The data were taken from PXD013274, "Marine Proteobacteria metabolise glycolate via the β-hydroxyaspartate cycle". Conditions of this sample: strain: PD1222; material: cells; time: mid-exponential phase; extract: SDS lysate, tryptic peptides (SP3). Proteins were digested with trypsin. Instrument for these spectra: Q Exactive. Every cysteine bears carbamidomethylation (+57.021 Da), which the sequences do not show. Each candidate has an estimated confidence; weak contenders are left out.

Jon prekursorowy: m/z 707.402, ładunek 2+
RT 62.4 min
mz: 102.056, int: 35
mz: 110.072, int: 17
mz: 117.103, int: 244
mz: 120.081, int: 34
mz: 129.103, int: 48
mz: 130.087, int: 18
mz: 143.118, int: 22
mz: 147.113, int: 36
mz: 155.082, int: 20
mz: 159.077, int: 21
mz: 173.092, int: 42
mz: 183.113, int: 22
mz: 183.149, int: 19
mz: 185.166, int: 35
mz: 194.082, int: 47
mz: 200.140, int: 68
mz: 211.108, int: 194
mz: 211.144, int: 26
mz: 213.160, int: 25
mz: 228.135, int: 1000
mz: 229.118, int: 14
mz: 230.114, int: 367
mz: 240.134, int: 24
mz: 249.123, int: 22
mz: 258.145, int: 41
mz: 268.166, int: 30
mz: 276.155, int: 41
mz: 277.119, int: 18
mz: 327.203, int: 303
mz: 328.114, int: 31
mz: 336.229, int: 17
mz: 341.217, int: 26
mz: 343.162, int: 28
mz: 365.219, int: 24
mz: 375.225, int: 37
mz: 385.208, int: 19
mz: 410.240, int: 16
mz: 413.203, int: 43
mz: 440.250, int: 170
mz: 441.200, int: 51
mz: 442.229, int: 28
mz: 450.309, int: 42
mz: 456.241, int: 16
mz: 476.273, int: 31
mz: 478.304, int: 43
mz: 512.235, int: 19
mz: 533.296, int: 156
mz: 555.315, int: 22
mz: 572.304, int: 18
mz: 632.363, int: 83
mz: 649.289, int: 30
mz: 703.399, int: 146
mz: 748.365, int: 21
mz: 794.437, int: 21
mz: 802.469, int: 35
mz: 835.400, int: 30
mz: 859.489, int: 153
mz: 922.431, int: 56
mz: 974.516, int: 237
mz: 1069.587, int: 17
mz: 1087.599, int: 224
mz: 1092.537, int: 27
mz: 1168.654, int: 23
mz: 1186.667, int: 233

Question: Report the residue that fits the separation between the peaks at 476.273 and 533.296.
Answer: Gap of 57.023 observed, consistent with residue mass 57.021 for glycine (G).

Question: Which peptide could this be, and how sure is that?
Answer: VQVLDGVAVGTVEK
Confidence in the match: 99%

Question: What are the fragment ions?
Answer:
228.14,b2
327.20,b3
974.52,y10
1186.67,y12
1087.60,y11
211.11,b2-NH3
533.30,y5
859.49,y9
703.40,y7
632.36,y6
200.14,a2
129.10,y1-H2O
258.15,y2-H2O
276.16,y2
375.23,y3
147.11,y1
102.06,immonium E
185.17,int. VL-CO
802.47,y8
476.27,y4
343.16,int. DGVA
341.22,int. QVL
213.16,int. VL
1168.65,y12-H2O
555.32,b5
159.08,int. GT
385.21,int. VLDG
130.09,y1-NH3
1069.59,y11-H2O
229.12,int. LD